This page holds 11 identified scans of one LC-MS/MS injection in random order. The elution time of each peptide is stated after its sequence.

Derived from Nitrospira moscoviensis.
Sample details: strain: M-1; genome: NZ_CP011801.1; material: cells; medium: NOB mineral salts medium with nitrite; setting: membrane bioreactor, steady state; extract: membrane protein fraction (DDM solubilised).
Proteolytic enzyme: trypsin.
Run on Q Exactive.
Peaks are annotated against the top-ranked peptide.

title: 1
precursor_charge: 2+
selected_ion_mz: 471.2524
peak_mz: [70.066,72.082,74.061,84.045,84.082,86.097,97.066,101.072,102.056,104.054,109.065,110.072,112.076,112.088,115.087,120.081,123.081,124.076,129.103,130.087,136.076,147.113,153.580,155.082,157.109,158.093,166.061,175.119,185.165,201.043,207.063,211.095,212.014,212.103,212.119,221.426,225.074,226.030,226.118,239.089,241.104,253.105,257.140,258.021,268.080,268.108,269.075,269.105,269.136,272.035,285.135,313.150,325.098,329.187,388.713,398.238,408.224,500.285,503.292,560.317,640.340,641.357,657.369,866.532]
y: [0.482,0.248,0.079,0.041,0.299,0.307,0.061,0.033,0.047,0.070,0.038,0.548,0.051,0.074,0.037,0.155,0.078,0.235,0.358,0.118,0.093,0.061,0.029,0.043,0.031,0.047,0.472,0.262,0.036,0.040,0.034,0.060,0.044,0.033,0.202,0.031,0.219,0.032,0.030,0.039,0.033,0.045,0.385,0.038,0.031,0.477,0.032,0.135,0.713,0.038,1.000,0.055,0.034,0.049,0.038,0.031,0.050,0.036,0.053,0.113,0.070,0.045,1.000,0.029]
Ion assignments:
175.12,y1
503.29,y5
560.32,y6
657.37,y7
329.19,y7^2+
285.14,b2
157.11,y1-H2O
158.09,y1-NH3
640.34,y7-NH3
388.71,y8-H2O^2+
257.14,a2
155.08,internal PG
212.10,internal PGG
313.15,internal PGGT
70.07,Imm-P
74.06,Imm-T
86.10,Imm-L/I
110.07,Imm-H
112.09,Imm-R-NH3
120.08,Imm-F
Matches:
1. FHPGGTLGR: 98%
Eluted at 10.0 min

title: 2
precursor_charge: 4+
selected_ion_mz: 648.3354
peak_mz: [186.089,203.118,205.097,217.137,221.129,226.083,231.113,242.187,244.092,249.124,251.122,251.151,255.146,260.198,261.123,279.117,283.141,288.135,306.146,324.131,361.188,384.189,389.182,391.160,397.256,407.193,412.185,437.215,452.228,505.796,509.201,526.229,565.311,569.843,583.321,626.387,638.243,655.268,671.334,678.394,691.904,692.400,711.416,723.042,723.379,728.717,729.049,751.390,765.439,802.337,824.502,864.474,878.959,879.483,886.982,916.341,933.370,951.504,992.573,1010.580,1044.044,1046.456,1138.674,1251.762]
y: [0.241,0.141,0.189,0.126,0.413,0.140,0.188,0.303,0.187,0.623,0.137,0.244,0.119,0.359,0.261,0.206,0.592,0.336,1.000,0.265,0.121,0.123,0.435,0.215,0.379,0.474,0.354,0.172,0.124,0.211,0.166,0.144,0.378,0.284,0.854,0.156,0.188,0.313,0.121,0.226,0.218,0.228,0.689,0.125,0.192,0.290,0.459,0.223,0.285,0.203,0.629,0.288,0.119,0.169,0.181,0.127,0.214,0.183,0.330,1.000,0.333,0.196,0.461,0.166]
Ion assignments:
260.20,y2
397.26,y3
583.32,y5
711.42,y6
824.50,y7
1010.58,y8
505.80,y8^2+
1138.67,y9
569.84,y9^2+
1251.76,y10
626.39,y10^2+
691.90,y11^2+
765.44,y12^2+
886.98,y14^2+
951.50,y15^2+
1044.04,y17^2+
728.72,y18^3+
306.15,b3
407.19,b4
242.19,y2-H2O
565.31,y5-H2O
992.57,y8-H2O
288.14,b3-H2O
389.18,b4-H2O
186.09,internal GQ
205.10,internal GF
221.13,internal FT-CO
226.08,internal EN-H2O
231.11,internal FT-H2O
244.09,internal EN
249.12,internal FT
251.12,internal FM-CO
251.15,internal HI
279.12,internal FM
283.14,internal PGQ
324.13,internal GEH
384.19,internal TPGQ
391.16,internal NEF
412.19,internal PGQE
437.22,internal GEHI
452.23,internal KGEH
526.23,internal PGQEN
655.27,internal PGQENE
692.40,y11^2+ M+1
729.05,y18^3+ M+1
Matches:
1. TGFTPGQENEFMIKWLKGEHIK: 98%
Eluted at 30.1 min

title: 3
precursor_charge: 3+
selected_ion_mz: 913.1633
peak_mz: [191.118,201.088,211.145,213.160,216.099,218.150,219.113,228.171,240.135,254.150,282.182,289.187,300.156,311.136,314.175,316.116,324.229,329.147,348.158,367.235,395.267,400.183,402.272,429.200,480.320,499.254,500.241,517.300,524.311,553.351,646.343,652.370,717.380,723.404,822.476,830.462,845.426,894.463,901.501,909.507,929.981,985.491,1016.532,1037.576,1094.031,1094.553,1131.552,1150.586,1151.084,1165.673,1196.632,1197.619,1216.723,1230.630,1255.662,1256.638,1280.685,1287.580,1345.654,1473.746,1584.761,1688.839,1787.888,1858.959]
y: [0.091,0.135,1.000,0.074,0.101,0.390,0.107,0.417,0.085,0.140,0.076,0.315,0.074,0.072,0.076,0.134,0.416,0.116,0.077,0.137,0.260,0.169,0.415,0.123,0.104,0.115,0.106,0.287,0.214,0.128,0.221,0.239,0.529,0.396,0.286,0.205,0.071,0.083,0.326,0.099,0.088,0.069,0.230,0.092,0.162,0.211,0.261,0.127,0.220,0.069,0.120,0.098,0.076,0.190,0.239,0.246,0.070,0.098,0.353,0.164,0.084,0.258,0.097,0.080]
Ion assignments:
218.15,y2
289.19,y3
402.27,y4
517.30,y5
646.34,y6
717.38,y7
830.46,y8
901.50,y9
1016.53,y10
1131.55,y11
1230.63,y12
1345.65,y13
1473.75,y14
1688.84,y16
1787.89,y17
894.46,y17^2+
1858.96,y18
929.98,y18^2+
1094.03,y21^2+
1150.59,y22^2+
1255.66,y24^2+
228.17,b2
1584.76,y15-NH3
985.49,y19-NH3^2+
211.15,b2-NH3
367.24,b7-H2O^2+
1037.58,b20-H2O^2+
201.09,internal AE
216.10,internal SQ
300.16,internal DAI
311.14,internal AEQ-H2O
316.12,internal AED
324.23,internal PLL
329.15,internal AEQ
395.27,internal PLLA
400.18,internal AEQA
429.20,internal IAED
524.31,internal PLLAE
652.37,internal PLLAEQ
1151.08,y22^2+ M+1
Matches:
1. VKPLLAEQAVSQKDVDDAIAEDLAAK: 99%
Eluted at 30.9 min

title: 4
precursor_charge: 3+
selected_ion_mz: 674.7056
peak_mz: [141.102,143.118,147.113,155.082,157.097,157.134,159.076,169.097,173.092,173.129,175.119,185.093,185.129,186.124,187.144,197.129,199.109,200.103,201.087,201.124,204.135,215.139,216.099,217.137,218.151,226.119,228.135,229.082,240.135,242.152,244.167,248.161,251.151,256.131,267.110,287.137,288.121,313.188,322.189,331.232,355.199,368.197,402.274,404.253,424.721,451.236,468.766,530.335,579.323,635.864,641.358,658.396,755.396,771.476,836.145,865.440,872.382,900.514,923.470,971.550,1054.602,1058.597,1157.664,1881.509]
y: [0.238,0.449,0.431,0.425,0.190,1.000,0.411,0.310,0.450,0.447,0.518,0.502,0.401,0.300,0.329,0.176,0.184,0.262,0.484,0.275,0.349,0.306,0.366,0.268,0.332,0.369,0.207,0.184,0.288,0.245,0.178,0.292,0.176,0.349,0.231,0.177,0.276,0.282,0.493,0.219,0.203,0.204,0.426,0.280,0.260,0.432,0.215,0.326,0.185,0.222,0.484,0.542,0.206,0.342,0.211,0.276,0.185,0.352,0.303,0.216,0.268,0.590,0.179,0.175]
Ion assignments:
147.11,y1
218.15,y2
331.23,y3
402.27,y4
530.34,y5
658.40,y6
771.48,y7
900.51,y8
971.55,y9
1058.60,y10
1157.66,y11
185.13,b2
322.19,b3
451.24,b4
226.12,b4^2+
579.32,b5
865.44,b8
201.12,y2-NH3
641.36,y6-NH3
424.72,b8-NH3^2+
157.13,a2
287.14,internal SQA
288.12,internal SAE
313.19,internal QAL
Matches:
1. AIHEKSQAVSAEIQQALAK: 99%
Eluted at 20.7 min

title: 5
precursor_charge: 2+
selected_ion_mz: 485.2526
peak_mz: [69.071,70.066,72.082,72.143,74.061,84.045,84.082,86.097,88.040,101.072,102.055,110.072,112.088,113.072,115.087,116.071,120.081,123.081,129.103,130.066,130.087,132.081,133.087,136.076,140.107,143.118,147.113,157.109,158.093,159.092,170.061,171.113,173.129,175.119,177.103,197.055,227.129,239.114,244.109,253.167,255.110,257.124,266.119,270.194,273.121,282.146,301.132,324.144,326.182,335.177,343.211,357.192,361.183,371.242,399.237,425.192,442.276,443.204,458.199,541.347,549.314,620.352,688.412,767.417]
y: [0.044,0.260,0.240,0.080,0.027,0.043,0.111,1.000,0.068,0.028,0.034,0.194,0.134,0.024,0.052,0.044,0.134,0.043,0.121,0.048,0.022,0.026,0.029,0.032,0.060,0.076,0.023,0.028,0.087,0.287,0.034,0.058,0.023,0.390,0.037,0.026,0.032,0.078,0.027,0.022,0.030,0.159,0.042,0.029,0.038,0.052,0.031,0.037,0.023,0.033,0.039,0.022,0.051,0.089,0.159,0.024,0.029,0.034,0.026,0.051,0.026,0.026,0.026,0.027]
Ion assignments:
257.12,y2
443.20,y3
171.11,b2
357.19,b3
102.06,y1-H2O
239.11,y2-H2O
425.19,y3-H2O
143.12,a2
301.13,internal GWG
74.06,Imm-T
86.10,Imm-L/I
110.07,Imm-H
159.09,Imm-W
Matches:
1. IGWGLWHT: 95%
Eluted at 33.3 min

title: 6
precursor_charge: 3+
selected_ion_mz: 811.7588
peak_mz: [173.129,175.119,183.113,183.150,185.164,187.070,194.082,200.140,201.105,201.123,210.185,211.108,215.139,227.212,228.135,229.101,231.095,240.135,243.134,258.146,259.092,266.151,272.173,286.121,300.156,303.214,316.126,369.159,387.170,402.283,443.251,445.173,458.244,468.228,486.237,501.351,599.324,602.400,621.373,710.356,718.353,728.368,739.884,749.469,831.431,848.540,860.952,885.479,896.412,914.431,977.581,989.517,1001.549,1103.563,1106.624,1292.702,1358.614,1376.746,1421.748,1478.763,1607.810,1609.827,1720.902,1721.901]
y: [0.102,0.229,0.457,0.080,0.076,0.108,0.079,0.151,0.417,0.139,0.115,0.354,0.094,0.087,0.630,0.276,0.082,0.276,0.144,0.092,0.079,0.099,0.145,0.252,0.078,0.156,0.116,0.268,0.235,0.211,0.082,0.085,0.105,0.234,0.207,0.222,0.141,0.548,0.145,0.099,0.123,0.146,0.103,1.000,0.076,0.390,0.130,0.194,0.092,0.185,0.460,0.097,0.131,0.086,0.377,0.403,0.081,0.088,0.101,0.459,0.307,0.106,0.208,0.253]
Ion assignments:
303.21,y2
402.28,y3
501.35,y4
602.40,y5
749.47,y6
848.54,y7
977.58,y8
1106.62,y9
1292.70,y10
1421.75,y11
1478.76,y12
739.88,y12^2+
1607.81,y13
1720.90,y14
860.95,y14^2+
989.52,y17^2+
1103.56,y19^2+
228.14,b2
211.11,b2-NH3
200.14,a2
173.13,internal TV-CO
183.11,internal TV-H2O
187.07,internal EG
201.11,internal PM-CO
201.12,internal TV
215.14,internal LE-CO
229.10,internal PM
240.14,internal GTV-H2O
243.13,internal LE
258.15,internal GTV
259.09,internal EE
286.12,internal PMG
300.16,internal LEG
387.17,internal PMGT
443.25,internal TVLE
445.17,internal EWE
486.24,internal PMGTV
599.32,internal PMGTVL
1721.90,y14 M+1
Matches:
1. LNPMGTVLEGEWEEVFTVVRK: 99%
Eluted at 39.1 min

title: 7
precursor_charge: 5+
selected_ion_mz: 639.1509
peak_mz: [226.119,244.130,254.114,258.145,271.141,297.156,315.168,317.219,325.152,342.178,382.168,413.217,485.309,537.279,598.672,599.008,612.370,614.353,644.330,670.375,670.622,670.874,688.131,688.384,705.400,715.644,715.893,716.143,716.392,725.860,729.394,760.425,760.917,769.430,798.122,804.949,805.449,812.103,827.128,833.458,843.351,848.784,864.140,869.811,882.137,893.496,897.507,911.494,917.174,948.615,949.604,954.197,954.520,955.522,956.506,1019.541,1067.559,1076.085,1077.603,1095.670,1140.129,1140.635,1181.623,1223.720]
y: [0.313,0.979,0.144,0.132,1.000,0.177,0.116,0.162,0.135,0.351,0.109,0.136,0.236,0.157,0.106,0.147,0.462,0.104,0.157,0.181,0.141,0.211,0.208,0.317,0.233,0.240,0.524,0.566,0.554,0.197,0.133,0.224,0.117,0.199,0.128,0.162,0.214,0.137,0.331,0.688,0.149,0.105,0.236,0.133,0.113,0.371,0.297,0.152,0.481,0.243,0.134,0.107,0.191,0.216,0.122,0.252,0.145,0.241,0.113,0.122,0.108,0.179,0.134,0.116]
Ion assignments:
317.22,y3
485.31,y5
1095.67,y10
1223.72,y11
612.37,y11^2+
705.40,y13^2+
769.43,y14^2+
804.95,y15^2+
833.46,y16^2+
897.51,y17^2+
598.67,y17^3+
1019.54,y19^2+
1076.09,y20^2+
1140.13,y21^2+
760.43,y21^3+
798.12,y22^3+
827.13,y23^3+
869.81,y24^3+
893.50,y25^3+
917.17,y26^3+
244.13,b3
315.17,b4
760.92,y14-NH3^2+
226.12,b3-H2O
297.16,b4-H2O
271.14,internal AAQ
342.18,internal AAAQ
599.01,y17^3+ M+1
805.45,y15^2+ M+1
1140.64,y21^2+ M+1
Matches:
1. TAAAQAAQSLKIEDKGAQADQFPRPLPAVAK: 99%
Eluted at 23.6 min

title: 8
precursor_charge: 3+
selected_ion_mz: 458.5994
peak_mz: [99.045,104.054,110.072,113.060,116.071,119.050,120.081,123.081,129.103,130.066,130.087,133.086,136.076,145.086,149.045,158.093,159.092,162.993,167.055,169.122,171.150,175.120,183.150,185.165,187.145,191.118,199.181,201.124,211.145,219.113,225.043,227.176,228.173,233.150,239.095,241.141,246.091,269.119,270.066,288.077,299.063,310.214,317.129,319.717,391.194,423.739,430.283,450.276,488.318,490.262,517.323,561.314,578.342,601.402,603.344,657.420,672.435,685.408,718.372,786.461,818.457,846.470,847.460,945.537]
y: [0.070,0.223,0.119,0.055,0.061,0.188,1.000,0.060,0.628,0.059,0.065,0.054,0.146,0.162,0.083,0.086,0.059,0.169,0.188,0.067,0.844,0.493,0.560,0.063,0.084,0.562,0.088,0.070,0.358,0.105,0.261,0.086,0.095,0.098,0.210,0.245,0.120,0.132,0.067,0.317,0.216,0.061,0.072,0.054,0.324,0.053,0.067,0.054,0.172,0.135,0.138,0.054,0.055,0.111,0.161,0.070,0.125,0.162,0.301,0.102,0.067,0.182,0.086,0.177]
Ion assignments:
175.12,y1
391.19,y3
490.26,y4
603.34,y5
718.37,y6
846.47,y7
423.74,y7^2+
945.54,y8
578.34,y10^2+
219.11,b2
158.09,y1-NH3
191.12,a2
310.21,internal PIV
120.08,Imm-F
Matches:
1. AFPIVKDLVTDR: 99%
Eluted at 25.7 min

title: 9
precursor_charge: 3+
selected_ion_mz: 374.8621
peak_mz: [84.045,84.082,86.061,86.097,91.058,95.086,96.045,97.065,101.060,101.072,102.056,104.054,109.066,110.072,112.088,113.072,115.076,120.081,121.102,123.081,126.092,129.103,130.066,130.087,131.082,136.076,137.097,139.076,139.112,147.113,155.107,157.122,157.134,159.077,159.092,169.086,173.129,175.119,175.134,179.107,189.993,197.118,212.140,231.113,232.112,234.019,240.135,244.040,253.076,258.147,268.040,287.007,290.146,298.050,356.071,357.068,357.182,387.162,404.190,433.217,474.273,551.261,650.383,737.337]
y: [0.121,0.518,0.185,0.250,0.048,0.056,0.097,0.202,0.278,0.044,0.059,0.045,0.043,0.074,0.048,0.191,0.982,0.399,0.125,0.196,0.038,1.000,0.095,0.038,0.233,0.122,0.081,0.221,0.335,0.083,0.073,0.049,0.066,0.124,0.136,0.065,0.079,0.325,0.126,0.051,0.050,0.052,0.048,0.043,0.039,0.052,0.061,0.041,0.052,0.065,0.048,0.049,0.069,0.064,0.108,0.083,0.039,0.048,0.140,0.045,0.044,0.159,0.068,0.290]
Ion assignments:
175.12,y1
290.15,y2
404.19,y3
551.26,y4
737.34,y5
433.22,y6^2+
159.08,b2
258.15,b3
387.16,y3-NH3
240.14,b3-H2O
131.08,a2
84.08,Imm-K-NH3
112.09,Imm-R-NH3
120.08,Imm-F
159.09,Imm-W
Matches:
1. GTVKWFNDR: 99%
Eluted at 15.9 min

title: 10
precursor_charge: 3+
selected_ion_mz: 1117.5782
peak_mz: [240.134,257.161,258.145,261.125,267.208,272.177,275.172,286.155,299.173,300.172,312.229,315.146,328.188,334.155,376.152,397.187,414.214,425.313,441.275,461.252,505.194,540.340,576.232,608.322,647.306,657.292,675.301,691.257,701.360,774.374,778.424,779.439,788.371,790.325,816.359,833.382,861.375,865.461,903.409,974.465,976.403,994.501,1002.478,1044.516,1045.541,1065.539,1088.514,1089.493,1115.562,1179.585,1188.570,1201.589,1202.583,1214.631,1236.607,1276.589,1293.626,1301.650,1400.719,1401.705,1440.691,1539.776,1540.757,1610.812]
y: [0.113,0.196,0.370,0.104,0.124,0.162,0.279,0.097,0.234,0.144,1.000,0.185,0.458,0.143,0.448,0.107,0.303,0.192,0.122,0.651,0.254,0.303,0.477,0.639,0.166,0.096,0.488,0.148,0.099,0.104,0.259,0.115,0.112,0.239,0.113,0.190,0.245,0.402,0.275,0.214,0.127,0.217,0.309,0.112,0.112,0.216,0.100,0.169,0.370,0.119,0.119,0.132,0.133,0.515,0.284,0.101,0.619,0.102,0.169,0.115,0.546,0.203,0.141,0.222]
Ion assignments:
275.17,y2
461.25,y3
608.32,y4
778.42,y6
865.46,y7
994.50,y8
1065.54,y9
1179.59,y10
1236.61,y11
1293.63,y12
1440.69,y13
1539.78,y14
1610.81,y15
312.23,b3
425.31,b4
540.34,b5
1044.52,b9
1115.56,b10
1214.63,b11
1400.72,b12
257.16,y2-H2O
258.15,y2-NH3
1276.59,y12-NH3
261.13,internal PY
272.18,internal WI-CO
286.16,internal VW
299.17,internal NIA
300.17,internal WI
315.15,internal WQ
328.19,internal VLD
334.16,internal FW
376.15,internal DPY
414.21,internal WIN
441.28,internal IVLD
505.19,internal PYDE
576.23,internal PYDEA
675.30,internal PYDEAV
Matches:
1. VIVLDPYDEAVWINIAVFGGNAESGLFWQK: 99%
Eluted at 42.2 min

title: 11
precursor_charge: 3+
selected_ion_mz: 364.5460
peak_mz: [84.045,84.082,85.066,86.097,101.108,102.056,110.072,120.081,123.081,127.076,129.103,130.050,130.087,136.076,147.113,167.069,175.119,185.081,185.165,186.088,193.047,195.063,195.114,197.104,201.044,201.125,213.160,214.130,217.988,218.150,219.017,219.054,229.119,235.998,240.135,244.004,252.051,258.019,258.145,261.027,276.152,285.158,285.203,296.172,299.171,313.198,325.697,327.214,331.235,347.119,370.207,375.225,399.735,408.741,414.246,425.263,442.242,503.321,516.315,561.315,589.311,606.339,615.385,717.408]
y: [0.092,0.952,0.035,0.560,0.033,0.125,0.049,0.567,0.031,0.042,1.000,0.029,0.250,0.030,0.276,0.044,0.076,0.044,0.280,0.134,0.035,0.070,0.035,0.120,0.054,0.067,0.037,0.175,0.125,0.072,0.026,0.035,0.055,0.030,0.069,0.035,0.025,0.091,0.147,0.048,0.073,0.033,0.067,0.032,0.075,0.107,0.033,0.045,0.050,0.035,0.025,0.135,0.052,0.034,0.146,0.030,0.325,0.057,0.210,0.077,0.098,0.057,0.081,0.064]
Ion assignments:
147.11,y1
375.23,y3
503.32,y4
325.70,y5^2+
214.13,b2
313.20,b3
442.24,b4
589.31,b5
717.41,b6
408.74,b7^2+
129.10,y1-H2O
130.09,y1-NH3
258.15,y2-H2O
197.10,b2-NH3
296.17,b3-NH3
399.74,b7-H2O^2+
285.20,a3
414.25,a4
561.32,a5
84.05,Imm-E-H2O
84.08,Imm-K-NH3
101.11,Imm-K
102.06,Imm-E
120.08,Imm-F
Matches:
1. GRVEFKVEK: 99%
Eluted at 9.3 min